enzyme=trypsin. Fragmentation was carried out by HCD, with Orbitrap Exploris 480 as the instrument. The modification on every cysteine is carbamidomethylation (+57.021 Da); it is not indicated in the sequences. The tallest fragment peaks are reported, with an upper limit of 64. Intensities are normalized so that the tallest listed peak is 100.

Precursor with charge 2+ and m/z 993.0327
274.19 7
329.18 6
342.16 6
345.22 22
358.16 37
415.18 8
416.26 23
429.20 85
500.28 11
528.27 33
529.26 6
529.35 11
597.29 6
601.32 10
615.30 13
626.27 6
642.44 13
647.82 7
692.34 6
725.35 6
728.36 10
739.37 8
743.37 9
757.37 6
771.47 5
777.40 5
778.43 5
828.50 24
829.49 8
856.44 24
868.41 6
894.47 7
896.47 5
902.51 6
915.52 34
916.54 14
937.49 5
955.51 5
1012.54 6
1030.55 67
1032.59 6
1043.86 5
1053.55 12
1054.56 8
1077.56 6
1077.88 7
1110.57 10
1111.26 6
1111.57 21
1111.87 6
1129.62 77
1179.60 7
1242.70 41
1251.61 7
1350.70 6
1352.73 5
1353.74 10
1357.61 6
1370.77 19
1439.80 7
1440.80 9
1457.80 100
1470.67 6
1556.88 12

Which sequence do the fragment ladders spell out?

For the precursor at m/z 993.0327 in charge state 2+, the neutral mass is 1984.051 Da.

y-ion ladder, read starting at the C-terminus, from H2O plus a proton (19.018):
y2 274.19: +255.17 = possibly R + V (order not shown)
y3 345.22: +71.03 = A
y4 416.26: +71.04 = A
y5 529.35: +113.09 = L/I
y7 771.47: +242.12 = possibly E + L/I, or K + N, or N + Q (order not shown)
y8 828.50: +57.03 = G
y9 915.52: +87.02 = S
y10 1030.55: +115.03 = D
y11 1129.62: +99.07 = V
y12 1242.70: +113.08 = L/I
y13 1370.77: +128.07 = Q
y14 1457.80: +87.03 = S
y15 1556.88: +99.08 = V
Between the last y ion and the whole peptide (MH+): 428.18 = an unread stretch

From a start of one proton (1.007), the b ions read from the N-terminal end:
b? 358.16: +357.15 = an unread stretch
b? 429.20: +71.04 = A
b? 528.27: +99.07 = V
b? 615.30: +87.03 = S
b? 743.37: +128.07 = Q
b? 856.44: +113.07 = L/I
b? 955.51: +99.07 = V

Putting the steps together: <357.15>AVSQLVDSG<242.12>LAA<255.17>. This is not a full sequence. Leu and Ile weigh the same, so both are written L.

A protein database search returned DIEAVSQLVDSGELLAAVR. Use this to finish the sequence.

357.15 Da is DIE, whose residues add up to 357.154.
242.12 Da is EL, whose residues add up to 242.127.
255.17 Da is VR, whose residues add up to 255.170.
The peptide's calculated mass is 1984.048 Da.

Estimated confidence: 99%
What each peak is:
274.19	y2
329.18	internal SQL
345.22	y3
358.16	b3
416.26	y4
429.20	b4
500.28	a5
528.27	b5
529.35	y5
597.29	b6-H2O
615.30	b6
725.35	b7-H2O
743.37	b7
771.47	y7
828.50	y8
856.44	b8
915.52	y9
937.49	b9-H2O
955.51	b9
1012.54	y10-H2O
1030.55	y10
1129.62	y11
1242.70	y12
1353.74	y13-NH3
1370.77	y13
1439.80	y14-H2O
1440.80	y14-H2O M+1
1457.80	y14
1556.88	y15